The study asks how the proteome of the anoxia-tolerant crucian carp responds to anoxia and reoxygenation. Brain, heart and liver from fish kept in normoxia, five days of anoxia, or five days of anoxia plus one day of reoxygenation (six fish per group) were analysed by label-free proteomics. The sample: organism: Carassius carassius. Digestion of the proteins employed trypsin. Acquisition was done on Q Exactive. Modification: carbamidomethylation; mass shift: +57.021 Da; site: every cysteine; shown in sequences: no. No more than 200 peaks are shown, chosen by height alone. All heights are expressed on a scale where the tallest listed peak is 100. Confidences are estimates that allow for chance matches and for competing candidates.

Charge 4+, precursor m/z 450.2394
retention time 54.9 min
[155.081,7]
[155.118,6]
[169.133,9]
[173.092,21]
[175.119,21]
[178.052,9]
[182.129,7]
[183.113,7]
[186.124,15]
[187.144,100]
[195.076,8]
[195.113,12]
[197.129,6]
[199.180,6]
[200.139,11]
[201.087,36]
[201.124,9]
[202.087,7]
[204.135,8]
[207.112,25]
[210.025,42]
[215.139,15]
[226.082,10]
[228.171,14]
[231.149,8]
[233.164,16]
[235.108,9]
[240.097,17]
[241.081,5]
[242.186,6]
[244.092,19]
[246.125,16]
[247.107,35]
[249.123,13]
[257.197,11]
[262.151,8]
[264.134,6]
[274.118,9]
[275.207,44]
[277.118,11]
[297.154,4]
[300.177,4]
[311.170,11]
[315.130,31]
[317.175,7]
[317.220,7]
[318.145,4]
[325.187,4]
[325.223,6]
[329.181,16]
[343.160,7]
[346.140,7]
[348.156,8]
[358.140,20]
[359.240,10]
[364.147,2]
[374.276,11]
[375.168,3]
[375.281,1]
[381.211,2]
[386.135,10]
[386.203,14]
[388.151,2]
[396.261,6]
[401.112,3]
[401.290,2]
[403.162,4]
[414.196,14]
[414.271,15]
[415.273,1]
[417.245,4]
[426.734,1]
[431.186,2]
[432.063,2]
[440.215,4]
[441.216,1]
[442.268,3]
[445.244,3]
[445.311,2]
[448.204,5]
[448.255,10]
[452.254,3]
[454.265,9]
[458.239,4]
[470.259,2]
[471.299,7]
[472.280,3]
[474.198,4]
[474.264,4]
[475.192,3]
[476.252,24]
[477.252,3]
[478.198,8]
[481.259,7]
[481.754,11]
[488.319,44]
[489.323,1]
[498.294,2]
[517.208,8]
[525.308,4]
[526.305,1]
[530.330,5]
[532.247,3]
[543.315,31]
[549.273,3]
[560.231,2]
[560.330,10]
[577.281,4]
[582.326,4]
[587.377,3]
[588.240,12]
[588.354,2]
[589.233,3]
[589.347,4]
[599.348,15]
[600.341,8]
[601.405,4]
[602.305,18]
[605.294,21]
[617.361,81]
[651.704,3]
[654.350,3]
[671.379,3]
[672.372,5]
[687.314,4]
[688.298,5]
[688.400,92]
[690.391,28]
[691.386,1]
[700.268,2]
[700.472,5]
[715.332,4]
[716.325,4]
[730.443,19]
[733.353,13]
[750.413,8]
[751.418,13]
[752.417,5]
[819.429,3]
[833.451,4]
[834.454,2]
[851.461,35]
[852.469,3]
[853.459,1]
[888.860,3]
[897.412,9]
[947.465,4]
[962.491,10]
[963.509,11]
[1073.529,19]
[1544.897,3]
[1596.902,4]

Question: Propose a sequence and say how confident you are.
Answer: TLKAEFEQYAENVKK
Reliability: near certain

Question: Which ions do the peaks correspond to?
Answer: 187.144 -> a2; 197.129 -> b2-H2O; 215.139 -> b2; 257.197 -> y2-H2O; 275.207 -> y2; 300.177 -> y5-H2O++; 311.170 -> int. KAE-H2O; 315.130 -> int. AEN; 325.223 -> b3-H2O; 329.181 -> int. KAE; 343.160 -> int. ENV; 346.140 -> int. YAE-H2O; 348.156 -> int. AEF; 364.147 -> int. YAE; 374.276 -> y3; 375.281 -> y3 isotope; 396.261 -> b4-H2O; 414.196 -> int. AENV; 414.271 -> b4; 415.273 -> b4 isotope; 442.268 -> int. LKAE; 476.252 -> int. KAEF; 477.252 -> int. KAEF isotope; 481.259 -> y8-H2O++; 481.754 -> y8-NH3++; 488.319 -> y4; 489.323 -> y4 isotope; 525.308 -> b5-H2O; 543.315 -> b5; 599.348 -> y5-H2O; 600.341 -> y5-NH3; 617.361 -> y5; 672.372 -> b6-H2O; 688.400 -> y6; 819.429 -> b7; 833.451 -> y7-H2O; 834.454 -> y7-H2O isotope; 851.461 -> y7; 852.469 -> y7 isotope; 962.491 -> y8-NH3

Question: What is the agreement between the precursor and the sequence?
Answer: The theoretical m/z is 450.2400, which gives an error of -1.3 ppm.